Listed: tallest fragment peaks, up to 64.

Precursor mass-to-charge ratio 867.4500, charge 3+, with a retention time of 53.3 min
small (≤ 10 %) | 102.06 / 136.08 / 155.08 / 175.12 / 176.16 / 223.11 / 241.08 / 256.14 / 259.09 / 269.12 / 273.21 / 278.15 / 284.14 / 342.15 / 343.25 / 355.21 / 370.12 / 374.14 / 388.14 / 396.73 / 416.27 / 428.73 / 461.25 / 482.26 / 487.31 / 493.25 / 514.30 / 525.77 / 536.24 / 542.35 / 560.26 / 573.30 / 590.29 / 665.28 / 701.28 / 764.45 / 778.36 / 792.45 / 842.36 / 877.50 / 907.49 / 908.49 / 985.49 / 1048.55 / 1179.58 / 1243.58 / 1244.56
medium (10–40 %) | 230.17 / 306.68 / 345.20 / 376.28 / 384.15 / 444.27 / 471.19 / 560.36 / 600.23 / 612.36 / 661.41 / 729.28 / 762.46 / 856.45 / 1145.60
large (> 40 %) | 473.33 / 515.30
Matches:
  (tmt)-DVAPPM(ox)EEEIVPGNDTTSPK(tmt) [confident, 99%]
Mods: a TMT 6/10/11-plex tag on the N-terminus, oxidation on M6 and a TMT 6/10/11-plex tag on K20; Calculated mass: 2599.3093 Da; Precursor error: +7.3 ppm; Bonds covered: 14 of 19; Source protein: Microtubule-associated protein 4 (Map4, P27546); Organism: Mus musculus; Neutral mass: 2599.328 Da; Residues whose order the peaks leave open: P5-M6, I10-V11, G13-D15
Assignments:
- Imm-E, 102.06
- PG internal, 155.08
- whole tag, 230.17
- EE-H2O internal, 241.08
- EE internal, 259.09
- PGN internal, 269.12
- PPM(ox) internal, 342.15
- b1+, 345.20
- EEE-H2O internal, 370.12
- PM(ox)E internal, 374.14
- y1+, 376.28
- PGND internal, 384.15
- EEE internal, 388.14
- a2+, 416.27
- b2+, 444.27
- PPM(ox)E internal, 471.19
- y2+, 473.33
- a3+, 487.31
- b3+, 515.30
- y3-H2O+, 542.35
- y3+, 560.36
- y9++, 573.30
- PPM(ox)EE internal, 600.23
- b4+, 612.36
- y4+, 661.41
- PPM(ox)EEE internal, 729.28
- y5+, 762.46
- b6-CH4SO+, 792.45
- b6+, 856.45
- b7+, 985.49
- y8+, 1048.55
- y9+, 1145.60
- b9-CH4SO+, 1179.58
- b9+, 1243.58

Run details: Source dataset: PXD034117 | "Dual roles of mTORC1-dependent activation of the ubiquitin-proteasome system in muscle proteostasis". Derived from Mus musculus. Conditions of this sample: material: skeletal muscle. Digestion: trypsin. The experiment used Q Exactive HF as its mass spectrometer.